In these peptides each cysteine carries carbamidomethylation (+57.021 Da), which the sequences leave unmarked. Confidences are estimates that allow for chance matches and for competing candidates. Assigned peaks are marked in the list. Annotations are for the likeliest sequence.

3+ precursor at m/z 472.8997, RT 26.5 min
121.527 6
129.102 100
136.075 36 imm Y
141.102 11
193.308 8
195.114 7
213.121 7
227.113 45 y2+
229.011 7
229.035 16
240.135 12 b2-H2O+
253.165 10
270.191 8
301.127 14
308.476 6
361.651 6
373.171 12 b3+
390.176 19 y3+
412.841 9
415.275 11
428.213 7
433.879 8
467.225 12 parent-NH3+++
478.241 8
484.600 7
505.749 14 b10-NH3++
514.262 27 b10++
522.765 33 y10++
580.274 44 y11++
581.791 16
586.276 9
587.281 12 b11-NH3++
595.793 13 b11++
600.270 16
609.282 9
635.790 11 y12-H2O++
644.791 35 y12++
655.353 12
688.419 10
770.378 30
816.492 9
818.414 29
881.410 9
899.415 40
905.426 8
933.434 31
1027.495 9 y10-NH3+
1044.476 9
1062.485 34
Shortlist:
* KEN(+0.98)GGARLAEYHA (90%)
Formula: C60H93N19O21; Calculated monoisotopic mass: 1415.6793 Da; Precursor mass error: -1.5 ppm; Protein's organism: Homo sapiens; Measured neutral mass: 1415.677 Da; Residues the ladder does not order: G4-E10, H12-A13

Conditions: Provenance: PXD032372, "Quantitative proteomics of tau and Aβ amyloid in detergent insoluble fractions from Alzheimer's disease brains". The sample was prepared from Homo sapiens. Sample conditions: material: frontal cortex; clinical group: Alzheimer's disease. The digest was prepared with Lys-N. Acquisition: HCD on Orbitrap Eclipse.